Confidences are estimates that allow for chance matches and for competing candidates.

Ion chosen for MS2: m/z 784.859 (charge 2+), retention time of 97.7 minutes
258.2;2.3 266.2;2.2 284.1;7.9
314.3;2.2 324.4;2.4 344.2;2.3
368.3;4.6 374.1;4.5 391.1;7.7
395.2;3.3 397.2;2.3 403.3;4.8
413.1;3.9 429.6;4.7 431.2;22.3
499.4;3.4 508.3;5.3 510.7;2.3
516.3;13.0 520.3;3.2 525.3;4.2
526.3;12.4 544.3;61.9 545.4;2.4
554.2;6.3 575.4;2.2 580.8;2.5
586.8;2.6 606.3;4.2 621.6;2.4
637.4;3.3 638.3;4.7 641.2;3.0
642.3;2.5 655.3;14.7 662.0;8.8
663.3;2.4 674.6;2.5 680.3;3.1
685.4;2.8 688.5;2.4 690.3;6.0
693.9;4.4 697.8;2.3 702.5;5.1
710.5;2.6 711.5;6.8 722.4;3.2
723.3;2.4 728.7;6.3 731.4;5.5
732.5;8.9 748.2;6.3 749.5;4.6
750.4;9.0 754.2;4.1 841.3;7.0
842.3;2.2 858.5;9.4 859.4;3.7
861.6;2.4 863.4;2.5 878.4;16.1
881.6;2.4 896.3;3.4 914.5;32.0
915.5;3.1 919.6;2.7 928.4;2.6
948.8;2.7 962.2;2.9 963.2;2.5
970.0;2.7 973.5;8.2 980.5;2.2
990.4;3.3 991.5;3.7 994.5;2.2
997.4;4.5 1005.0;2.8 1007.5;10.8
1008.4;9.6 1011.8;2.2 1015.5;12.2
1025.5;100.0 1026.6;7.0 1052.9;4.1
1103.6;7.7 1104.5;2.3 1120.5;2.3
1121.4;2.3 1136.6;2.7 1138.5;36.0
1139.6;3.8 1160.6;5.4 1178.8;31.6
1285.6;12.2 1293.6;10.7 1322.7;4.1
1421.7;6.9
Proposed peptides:
1. SPVFLPSGETYDQE - very strong, 99%
Elemental formula: C70H101N15O26
Calculated mass: 1567.7042 Da
Intensity explained: 62%
From protein: Phospho-2-dehydro-3-deoxyheptonate aldolase, tyrosine-inhibited (aro4, Q9UT09)
Species: Schizosaccharomyces pombe
Residues whose order the peaks leave open: S1-V3, G8-E9
Matched peaks:
m/z 391.1: y3 +DQE
m/z 554.2: y4 +Y
m/z 655.3: y5 +T
m/z 841.3: y7 +GE
m/z 928.4: y8 +S
m/z 1025.5: y9 +P
m/z 1138.5: y10 +L
m/z 1285.6: y11 +F
m/z 284.1: b3 +SPV
m/z 431.2: b4 +F
m/z 544.3: b5 +L
m/z 914.5: b9
m/z 1015.5: b10 +T
m/z 1178.8: b11 +Y
m/z 1293.6: b12 +D
m/z 1421.7: b13 +Q
m/z 374.1: y3-17
m/z 637.4: y5-18
m/z 1007.5: y9-18
m/z 1120.5: y10-18
m/z 266.2: b3-18
m/z 526.3: b5-18
m/z 710.5: b7-18
m/z 997.4: b10-18
m/z 1160.6: b11-18
m/z 403.3: a4
m/z 516.3: a5
m/z 545.4: b5 iso1
m/z 842.3: y7 iso1
m/z 915.5: b9 iso1
m/z 1026.6: y9 iso1
m/z 1139.6: y10 iso1

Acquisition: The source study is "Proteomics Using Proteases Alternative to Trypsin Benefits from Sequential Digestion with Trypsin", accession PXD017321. Sampled organism(s): Schizosaccharomyces pombe OY26. Recorded for this sample: strain: oy26; material: whole cell lysate; extract: in-gel digest with GluC. Digestion: Glu-C. Spectra from LTQ Orbitrap Elite, fragmentation method CID. Fragments were measured at unit resolution, so match them within 0.5 m/z.